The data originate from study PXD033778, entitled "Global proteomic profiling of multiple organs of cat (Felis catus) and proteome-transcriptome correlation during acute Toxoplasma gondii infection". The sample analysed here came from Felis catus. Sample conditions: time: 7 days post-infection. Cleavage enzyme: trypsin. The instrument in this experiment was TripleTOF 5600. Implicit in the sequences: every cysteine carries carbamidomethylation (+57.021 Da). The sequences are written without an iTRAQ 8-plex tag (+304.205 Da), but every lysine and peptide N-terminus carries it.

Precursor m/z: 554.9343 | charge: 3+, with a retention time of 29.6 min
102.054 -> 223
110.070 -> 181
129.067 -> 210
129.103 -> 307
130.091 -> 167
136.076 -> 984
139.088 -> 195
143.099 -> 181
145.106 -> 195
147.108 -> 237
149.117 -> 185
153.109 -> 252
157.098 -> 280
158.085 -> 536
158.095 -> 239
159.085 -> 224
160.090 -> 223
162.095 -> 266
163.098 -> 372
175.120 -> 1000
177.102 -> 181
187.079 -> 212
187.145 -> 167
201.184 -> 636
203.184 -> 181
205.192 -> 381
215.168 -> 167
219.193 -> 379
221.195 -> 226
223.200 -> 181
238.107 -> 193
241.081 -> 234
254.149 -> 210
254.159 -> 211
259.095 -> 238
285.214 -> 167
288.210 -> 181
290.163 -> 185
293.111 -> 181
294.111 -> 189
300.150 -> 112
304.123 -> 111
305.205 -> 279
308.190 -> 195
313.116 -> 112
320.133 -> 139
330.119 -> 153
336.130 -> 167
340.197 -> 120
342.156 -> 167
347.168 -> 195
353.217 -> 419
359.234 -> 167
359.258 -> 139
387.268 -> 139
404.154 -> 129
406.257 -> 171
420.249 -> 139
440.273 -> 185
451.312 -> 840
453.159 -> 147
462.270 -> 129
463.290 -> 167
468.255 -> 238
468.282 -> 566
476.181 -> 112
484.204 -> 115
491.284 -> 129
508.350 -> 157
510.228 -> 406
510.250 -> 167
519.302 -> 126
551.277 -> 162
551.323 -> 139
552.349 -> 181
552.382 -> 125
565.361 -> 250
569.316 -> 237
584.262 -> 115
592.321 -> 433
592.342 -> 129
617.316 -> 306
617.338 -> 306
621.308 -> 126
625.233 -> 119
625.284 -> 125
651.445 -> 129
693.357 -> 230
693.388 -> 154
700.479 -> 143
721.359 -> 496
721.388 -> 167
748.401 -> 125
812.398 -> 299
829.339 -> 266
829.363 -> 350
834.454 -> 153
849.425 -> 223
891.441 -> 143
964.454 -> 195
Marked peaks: 175.120 [y1 +R], 347.168 [y3 +GD], 510.228 [y4 +Y], 829.339 [y7 +GFD], 406.257 [b1 +T], 463.290 [b2 +G], 592.321 [b3 +E], 721.359 [b4 +E], 834.454 [b5 +L], 158.095 [y1-NH3], 304.123 [y5-H2O++], 102.054 [imm E], 136.076 [imm Y]
Ranked matches: {"TGEELGFDYGDR": 0.99}
Formula: C65[13C]7H107N18[15N]O26
Calculated mass: 1661.7840 Da
Source protein: Euchromatic histone lysine methyltransferase 2 (EHMT2, A0ABI7YL97)
Organism: Felis catus
Measured neutral mass: 1661.781 Da